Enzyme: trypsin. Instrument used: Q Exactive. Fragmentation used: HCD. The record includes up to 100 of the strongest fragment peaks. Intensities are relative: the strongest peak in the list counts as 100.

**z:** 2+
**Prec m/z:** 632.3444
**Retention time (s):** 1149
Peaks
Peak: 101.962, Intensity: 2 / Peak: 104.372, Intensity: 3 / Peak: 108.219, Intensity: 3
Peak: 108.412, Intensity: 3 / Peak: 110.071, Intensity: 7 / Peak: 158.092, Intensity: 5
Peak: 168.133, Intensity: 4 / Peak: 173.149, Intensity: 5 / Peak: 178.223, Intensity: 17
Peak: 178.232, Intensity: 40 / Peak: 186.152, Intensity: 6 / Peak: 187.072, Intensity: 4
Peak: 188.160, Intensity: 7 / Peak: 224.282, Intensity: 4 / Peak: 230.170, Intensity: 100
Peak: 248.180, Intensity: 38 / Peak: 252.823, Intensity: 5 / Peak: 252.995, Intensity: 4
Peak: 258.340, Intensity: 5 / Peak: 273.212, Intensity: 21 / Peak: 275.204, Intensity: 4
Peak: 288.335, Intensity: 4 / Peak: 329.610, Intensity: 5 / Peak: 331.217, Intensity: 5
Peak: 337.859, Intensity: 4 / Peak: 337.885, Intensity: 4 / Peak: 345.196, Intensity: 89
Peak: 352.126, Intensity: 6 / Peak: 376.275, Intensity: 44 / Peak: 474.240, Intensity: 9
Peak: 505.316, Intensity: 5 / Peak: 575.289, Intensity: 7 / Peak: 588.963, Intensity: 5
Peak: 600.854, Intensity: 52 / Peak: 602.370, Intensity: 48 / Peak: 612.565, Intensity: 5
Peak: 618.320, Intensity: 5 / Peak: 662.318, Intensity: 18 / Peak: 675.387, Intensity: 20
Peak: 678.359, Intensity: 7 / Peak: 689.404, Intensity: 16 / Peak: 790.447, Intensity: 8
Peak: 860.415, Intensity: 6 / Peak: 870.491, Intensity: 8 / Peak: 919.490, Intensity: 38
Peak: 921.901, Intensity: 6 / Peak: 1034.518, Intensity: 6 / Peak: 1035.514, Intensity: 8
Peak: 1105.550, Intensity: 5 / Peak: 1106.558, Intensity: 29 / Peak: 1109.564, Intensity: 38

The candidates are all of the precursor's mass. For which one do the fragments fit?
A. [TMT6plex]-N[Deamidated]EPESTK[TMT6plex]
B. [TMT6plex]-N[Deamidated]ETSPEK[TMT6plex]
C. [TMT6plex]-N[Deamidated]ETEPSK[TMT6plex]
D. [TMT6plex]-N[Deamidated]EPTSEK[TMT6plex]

Candidate B, [TMT6plex]-N[Deamidated]ETSPEK[TMT6plex]. For the b and y ions, the match counts are 5 for A, 10 for B, 7 for C and 6 for D.

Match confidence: very strong
Peaks accounted for: 230.17 is whole tag; 345.20 is b1; 602.37 is y3; 376.28 is y1; 919.49 is y6; 662.32 is b4; 689.40 is y4; 474.24 is b2; 790.45 is y5; 575.29 is b3; 505.32 is y2